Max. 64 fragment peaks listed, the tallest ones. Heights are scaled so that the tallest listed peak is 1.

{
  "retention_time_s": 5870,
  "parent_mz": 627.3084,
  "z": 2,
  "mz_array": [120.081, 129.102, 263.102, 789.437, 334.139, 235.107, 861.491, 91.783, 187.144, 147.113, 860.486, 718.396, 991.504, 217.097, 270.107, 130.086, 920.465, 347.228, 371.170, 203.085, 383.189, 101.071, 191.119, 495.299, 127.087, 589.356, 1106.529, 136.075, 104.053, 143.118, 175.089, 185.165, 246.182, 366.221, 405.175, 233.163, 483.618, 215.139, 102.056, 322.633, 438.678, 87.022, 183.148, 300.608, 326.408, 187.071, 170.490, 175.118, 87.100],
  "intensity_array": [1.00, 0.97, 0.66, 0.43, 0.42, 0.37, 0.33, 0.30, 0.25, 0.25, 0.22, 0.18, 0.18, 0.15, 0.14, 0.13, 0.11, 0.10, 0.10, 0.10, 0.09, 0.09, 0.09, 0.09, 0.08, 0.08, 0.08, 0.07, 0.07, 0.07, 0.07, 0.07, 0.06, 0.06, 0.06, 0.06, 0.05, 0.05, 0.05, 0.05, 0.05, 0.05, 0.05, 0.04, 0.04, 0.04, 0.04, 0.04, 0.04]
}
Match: FDAMAELETVK
P(correct): 99%
Next best: -
Chemical formula: C55H88N12O19S
Calculated monoisotopic mass: 1252.6009 Da
Explained intensity: 65%
Backbone bonds with an ion: 9 of 10
Protein: Retinol-binding protein 3 (Rbp3, P49194)
Location: 746-756
Organism: Mus musculus
Observed mass: 1252.602 Da
Marked peaks:
m/z 102.06: E immonium
m/z 104.05: M immonium
m/z 120.08: F immonium
m/z 129.10: y1-H2O
m/z 130.09: y1-NH3
m/z 147.11: y1
m/z 175.09: int AM-CO
m/z 187.07: int DA
m/z 203.09: int AM
m/z 235.11: a2
m/z 246.18: y2
m/z 263.10: b2
m/z 334.14: b3
m/z 347.23: y3
m/z 589.36: y5
m/z 718.40: y6
m/z 789.44: y7
m/z 920.47: y8
m/z 991.50: y9
m/z 1106.53: y10

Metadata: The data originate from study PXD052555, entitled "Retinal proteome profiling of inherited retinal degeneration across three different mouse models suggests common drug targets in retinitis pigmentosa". Origin (species): Mus musculus. Proteins were subjected to digestion with trypsin. MS2 spectra: HCD, acquired on Q Exactive.